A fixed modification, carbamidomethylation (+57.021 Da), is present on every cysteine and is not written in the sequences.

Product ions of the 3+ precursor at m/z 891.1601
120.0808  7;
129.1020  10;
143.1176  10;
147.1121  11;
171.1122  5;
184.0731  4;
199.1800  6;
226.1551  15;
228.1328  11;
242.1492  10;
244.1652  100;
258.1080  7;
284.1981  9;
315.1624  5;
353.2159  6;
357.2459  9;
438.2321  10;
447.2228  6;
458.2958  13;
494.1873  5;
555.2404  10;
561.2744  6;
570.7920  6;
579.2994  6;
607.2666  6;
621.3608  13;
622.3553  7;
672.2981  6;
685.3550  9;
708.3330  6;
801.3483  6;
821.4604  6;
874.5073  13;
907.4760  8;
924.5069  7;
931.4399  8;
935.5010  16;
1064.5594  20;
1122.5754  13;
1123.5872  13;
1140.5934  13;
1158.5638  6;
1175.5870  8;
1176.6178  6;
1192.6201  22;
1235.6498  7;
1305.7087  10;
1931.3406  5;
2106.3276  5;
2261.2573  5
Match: GLLNGLENLDTLLLQENSLYTIPK
Chance of being right: 0.99
Other possibilities: none found
Modified residues: none
Molecular formula: C120H199N29O39
Theoretical neutral mass: 2670.4480 Da
Precursor error: +3.9 ppm
Intensity explained: 71%
Bond coverage: 14 of 23
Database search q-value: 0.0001
Measured neutral mass: 2670.458 Da
Peak assignments:
* 244.1652 = y2
* 1192.6201 = y10
* 1064.5594 = y9
* 935.5010 = y8
* 226.1551 = y2-H2O
* 1123.5872 = b11-H2O M+1
* 458.2958 = y4
* 621.3608 = y5
* 1140.5934 = b11
* 1122.5754 = b11-H2O
* 147.1121 = y1
* 228.1328 = internal-LN
* 143.1176 = a2
* 1305.7087 = y11
* 438.2321 = b5-NH3
* 129.1020 = y1-H2O
* 242.1492 = internal-LQ
* 284.1981 = b3
* 357.2459 = y3
* 907.4760 = b9-NH3
* 1175.5870 = y10-NH3
* 258.1080 = internal-QE
* 924.5069 = b9
* 1235.6498 = b12-H2O
* 821.4604 = y7
* 171.1122 = b2

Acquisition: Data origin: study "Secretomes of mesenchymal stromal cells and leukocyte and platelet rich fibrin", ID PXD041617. Sample: Homo sapiens. Conditions of this sample: material: L-PRF conditioned medium; extract: conditioned medium, 3 kDa ultrafiltration. Proteins were proteolysed with trypsin. How were the spectra acquired? On LTQ Orbitrap Elite, using HCD.